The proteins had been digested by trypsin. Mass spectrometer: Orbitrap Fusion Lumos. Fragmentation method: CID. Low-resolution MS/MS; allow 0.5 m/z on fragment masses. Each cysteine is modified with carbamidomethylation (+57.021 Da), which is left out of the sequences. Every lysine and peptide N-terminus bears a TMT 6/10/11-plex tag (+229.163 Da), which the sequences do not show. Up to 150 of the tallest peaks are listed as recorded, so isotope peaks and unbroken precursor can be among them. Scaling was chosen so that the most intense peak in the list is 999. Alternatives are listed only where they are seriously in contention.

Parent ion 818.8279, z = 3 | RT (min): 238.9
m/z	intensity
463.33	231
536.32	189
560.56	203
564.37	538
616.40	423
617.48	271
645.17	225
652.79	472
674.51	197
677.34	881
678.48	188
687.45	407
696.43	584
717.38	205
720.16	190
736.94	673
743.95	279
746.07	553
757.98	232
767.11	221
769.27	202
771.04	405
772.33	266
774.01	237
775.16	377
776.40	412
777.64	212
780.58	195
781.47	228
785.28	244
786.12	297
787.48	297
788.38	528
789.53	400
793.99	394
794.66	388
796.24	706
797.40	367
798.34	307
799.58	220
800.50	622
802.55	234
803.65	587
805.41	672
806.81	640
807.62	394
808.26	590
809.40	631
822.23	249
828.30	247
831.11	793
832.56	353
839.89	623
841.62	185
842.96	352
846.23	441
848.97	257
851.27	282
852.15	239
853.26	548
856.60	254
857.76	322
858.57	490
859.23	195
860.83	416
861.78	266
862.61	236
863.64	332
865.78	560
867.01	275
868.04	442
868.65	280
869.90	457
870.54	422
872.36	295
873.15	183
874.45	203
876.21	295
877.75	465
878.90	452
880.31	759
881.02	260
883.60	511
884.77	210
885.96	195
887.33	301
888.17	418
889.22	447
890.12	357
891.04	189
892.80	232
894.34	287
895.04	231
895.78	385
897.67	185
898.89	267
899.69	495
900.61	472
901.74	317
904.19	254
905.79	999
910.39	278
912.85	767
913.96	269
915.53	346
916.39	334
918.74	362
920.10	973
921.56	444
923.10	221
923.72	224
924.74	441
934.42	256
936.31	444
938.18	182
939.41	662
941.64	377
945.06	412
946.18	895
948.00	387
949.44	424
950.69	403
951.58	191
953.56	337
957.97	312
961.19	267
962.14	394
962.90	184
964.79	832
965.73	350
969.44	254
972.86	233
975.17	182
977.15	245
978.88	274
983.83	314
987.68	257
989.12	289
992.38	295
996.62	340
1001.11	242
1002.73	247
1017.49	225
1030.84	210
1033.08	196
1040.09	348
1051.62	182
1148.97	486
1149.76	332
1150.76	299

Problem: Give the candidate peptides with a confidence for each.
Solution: ASLDKFLASVSTVLTSK
Est. probability: 99%

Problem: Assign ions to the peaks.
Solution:
  463.33 y2
  564.37 y3
  677.34 y4
  776.40 y5
  877.75 y6
  964.79 y7
  920.10 y13²⁺
  616.40 b4
  696.43 b9²⁺
  746.07 b10²⁺
  946.18 b14²⁺
  996.62 b15²⁺
  1040.09 b16²⁺
  678.48 y4 13C
  965.73 y7 13C

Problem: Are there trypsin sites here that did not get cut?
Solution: n = 1; after K5.

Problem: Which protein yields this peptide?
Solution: Hemoglobin subunit alpha-1/2 (Hba1, P01946), residues 124 to 140; it is shared, with other genes numbering 4.

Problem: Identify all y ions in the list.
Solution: y2, y3, y4, y5, y6, y7 and y13.